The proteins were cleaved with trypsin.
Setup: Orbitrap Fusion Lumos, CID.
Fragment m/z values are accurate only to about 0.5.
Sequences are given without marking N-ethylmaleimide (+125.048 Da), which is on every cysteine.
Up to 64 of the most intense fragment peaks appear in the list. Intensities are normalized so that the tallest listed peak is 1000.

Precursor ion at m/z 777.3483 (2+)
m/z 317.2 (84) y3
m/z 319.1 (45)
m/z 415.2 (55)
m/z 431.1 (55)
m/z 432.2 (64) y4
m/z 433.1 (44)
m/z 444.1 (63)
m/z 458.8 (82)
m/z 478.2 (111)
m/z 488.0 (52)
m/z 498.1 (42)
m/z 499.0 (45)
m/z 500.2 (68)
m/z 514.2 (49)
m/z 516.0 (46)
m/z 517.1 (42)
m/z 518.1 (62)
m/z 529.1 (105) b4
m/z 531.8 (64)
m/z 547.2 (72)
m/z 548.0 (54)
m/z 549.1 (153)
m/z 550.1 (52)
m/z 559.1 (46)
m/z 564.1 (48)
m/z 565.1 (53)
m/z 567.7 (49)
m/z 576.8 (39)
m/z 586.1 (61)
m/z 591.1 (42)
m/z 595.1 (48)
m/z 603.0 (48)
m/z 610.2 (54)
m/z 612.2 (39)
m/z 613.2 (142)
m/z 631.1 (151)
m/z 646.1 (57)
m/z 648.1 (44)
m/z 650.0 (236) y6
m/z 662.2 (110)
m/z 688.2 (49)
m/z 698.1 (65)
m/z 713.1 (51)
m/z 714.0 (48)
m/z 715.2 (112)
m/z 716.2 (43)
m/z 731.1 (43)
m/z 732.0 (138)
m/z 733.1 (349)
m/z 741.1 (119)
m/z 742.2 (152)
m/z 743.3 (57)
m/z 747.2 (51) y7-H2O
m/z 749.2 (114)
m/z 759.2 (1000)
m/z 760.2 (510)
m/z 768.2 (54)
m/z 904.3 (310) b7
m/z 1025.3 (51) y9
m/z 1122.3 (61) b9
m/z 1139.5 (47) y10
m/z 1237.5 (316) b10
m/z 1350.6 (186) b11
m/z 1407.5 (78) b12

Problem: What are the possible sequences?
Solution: REENPYDSMDIGK, high

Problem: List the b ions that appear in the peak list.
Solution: b4, b7, b9, b10, b11 and b12.